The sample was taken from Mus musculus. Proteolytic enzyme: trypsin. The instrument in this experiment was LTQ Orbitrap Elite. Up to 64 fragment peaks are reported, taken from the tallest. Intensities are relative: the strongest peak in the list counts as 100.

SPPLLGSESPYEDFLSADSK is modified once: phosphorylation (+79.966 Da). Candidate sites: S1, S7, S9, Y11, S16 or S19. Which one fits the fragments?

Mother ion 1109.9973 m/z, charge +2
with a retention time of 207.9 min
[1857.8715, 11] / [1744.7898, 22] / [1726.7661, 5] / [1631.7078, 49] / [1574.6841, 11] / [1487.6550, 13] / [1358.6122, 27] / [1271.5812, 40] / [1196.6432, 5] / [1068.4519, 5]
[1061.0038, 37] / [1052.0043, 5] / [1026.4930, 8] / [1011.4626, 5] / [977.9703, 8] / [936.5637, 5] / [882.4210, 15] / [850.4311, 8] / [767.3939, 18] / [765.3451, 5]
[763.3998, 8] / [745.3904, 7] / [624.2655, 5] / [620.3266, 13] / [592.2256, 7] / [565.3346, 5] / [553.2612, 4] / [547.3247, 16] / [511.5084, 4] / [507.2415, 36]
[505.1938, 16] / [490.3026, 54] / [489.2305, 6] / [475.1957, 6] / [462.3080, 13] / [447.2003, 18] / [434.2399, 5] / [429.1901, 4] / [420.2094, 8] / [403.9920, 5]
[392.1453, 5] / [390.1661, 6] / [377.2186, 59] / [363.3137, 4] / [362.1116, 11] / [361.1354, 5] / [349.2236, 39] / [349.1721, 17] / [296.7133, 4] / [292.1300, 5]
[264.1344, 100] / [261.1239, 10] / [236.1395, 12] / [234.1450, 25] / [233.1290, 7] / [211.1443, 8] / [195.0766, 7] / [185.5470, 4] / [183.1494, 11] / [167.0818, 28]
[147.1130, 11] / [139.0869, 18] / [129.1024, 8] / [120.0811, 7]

What is seen for y15+ at 1631.7078, y16+ at 1744.7898 and y17+ at 1857.8715 fits S1 and does not fit S7. Checked against y12+ at 1358.6122, y15+ at 1631.7078 and y16+ at 1744.7898: S1 fits, no fit for S9. y11+ at 1271.5812, y12+ at 1358.6122 and y15+ at 1631.7078 can be explained by S1 but not by Y11. S(ph)PPLLGSESPYEDFLSADSK, modified at S1.

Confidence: 99%
Peak labels:
- 120.08: F immonium
- 129.10: y1-H2O+
- 147.11: y1+
- 167.08: b2-H3PO4+
- 183.15: int. PL-CO
- 211.14: int. PL
- 233.13: int. PY-CO
- 234.15: y2+
- 261.12: int. PY
- 264.13: b3-H3PO4+
- 349.17: y3+
- 361.14: int. GSES
- 362.11: b3+
- 377.22: b4-H3PO4+
- 390.17: int. PYE
- 392.15: int. EDF
- 420.21: y4+
- 447.20: a4+
- 475.20: b4+
- 489.23: y5-H2O+
- 490.30: b5-H3PO4+
- 505.19: int. PYED
- 507.24: y5+
- 547.32: b6-H3PO4+
- 565.33: int. PPLLGS
- 620.33: y6+
- 763.40: b8-H3PO4+
- 765.35: int. PYEDFL
- 767.39: y7+
- 850.43: b9-H3PO4+
- 882.42: y8+
- 977.97: y18++
- 1011.46: y9+
- 1026.49: y19++
- 1061.00: p-H3PO4++
- 1271.58: y11+
- 1358.61: y12+
- 1487.66: y13+
- 1574.68: y14+
- 1631.71: y15+
- 1744.79: y16+
- 1857.87: y17+